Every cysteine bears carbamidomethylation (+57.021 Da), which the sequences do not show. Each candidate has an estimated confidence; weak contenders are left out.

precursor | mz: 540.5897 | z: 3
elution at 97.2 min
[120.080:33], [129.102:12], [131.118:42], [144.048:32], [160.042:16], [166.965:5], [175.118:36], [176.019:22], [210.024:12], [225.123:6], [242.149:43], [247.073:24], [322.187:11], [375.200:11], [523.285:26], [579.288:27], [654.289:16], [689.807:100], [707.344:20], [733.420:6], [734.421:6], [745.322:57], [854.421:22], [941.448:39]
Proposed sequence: IQAGGDHSFQGFAER
Reliability: 99%
Alternative assignments: none
Modifications: none | Molecular formula: C70H102N22O23 | Order not fixed by the main ion series: I1-Q2, G4-H7, S8-F9, G11-F12, A13-E14
Ions assigned: 175.118 -> y1, 375.200 -> y3, 579.288 -> y5, 707.344 -> y6, 941.448 -> y8, 654.289 -> y12^2+, 689.807 -> y13^2+, 242.149 -> b2, 745.322 -> y14-NH3^2+, 225.123 -> b2-NH3, 120.080 -> immonium F

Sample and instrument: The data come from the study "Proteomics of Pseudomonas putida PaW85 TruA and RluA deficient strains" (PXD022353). Material from Pseudomonas putida KT2440 was analysed. Sample conditions: strain: PaW85 (KT2440 isogenic); material: whole cells; genotype: truA deletion; medium: M9 glucose + casamino acids; time: mid-log phase. Peptides were generated by digestion with trypsin. Recorded on LTQ Orbitrap XL.